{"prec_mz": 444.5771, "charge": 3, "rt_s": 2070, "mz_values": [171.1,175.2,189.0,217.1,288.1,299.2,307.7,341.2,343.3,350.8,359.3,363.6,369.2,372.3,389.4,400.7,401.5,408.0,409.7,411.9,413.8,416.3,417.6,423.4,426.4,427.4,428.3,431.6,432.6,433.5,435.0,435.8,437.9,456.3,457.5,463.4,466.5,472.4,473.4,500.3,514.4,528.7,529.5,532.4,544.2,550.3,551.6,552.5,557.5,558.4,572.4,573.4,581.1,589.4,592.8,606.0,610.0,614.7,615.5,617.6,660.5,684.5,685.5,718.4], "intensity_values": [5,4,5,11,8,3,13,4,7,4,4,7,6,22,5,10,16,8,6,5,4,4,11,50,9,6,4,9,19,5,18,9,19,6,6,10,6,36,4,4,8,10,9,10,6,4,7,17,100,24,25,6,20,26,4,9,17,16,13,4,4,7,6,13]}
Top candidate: M[+15.9949]KLPQEGMLLR - 0.99
Theoretical neutral mass: 1330.7101 Da
Precursor error: -0.5 ppm
Explained intensity: 33%
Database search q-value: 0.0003
Measured neutral mass: 1330.709 Da
Peak labels:
m/z 175.2: y1
m/z 307.7: b5^2+
m/z 372.3: b6^2+ or b3-17
m/z 389.4: b3
m/z 400.7: b7^2+
m/z 401.5: y3
m/z 423.4: y7^2+
m/z 466.5: b8^2+
m/z 472.4: y8^2+
m/z 528.7: y9^2+
m/z 532.4: y4
m/z 572.4: y5-17
m/z 573.4: y5-17 M+1
m/z 589.4: y5
m/z 718.4: y6

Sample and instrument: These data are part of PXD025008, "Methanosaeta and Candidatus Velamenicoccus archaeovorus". The sample: run type: fraction series; organism: Methanosaeta and Candidatus Velamenicoccus archaeovorus (enrichment culture); material: cells; medium: methanogenic medium with limonene as carbon source; fraction: gel slice 10. Proteins were cut into peptides with trypsin. Tandem mass spectra were obtained on LTQ Orbitrap Velos by means of CID fragmentation. Low-resolution MS/MS; allow 0.5 m/z on fragment masses.